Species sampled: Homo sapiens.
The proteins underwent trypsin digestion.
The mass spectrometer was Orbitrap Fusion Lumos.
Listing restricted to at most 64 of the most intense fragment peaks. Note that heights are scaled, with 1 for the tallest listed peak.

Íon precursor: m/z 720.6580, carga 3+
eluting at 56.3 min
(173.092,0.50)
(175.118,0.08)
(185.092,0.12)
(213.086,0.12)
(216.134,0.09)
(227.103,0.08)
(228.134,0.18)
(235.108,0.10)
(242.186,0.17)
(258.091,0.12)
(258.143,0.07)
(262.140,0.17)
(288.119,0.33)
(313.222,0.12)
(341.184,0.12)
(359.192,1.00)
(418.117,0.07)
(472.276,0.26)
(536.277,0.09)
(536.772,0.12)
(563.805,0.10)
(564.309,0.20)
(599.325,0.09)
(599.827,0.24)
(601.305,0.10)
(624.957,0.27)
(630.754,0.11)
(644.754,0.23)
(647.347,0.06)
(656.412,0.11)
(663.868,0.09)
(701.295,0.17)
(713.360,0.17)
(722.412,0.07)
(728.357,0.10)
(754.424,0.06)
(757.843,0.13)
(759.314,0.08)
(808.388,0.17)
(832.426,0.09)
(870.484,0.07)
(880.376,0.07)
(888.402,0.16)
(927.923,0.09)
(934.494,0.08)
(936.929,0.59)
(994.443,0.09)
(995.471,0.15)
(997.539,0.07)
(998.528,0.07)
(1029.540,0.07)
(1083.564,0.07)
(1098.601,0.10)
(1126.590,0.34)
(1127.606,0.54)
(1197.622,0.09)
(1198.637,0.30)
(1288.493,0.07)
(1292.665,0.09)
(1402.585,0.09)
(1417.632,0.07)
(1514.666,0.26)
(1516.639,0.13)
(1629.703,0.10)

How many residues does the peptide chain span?
18 residues long.

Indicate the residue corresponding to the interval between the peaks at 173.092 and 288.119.
The two peaks differ by 115.027; this matches aspartate (D), residue mass 115.027.

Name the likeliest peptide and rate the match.
TADPC(+57.02)C(+57.02)YGHTQFHLLPDK - near certain, 99%

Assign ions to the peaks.
- y2+, 262.140
- y3+, 359.192
- y4+, 472.276
- y6+, 722.412
- y8+, 997.539
- y9+, 1098.601
- y11+, 1292.665
- y13++, 808.388
- y14++, 888.402
- y15++, 936.929
- y15+++, 624.957
- y16++, 994.443
- b2+, 173.092
- b3+, 288.119
- y3-H2O+, 341.184
- y15-H2O++, 927.923
- internal-PC(+57.02)C(+57.02), 418.117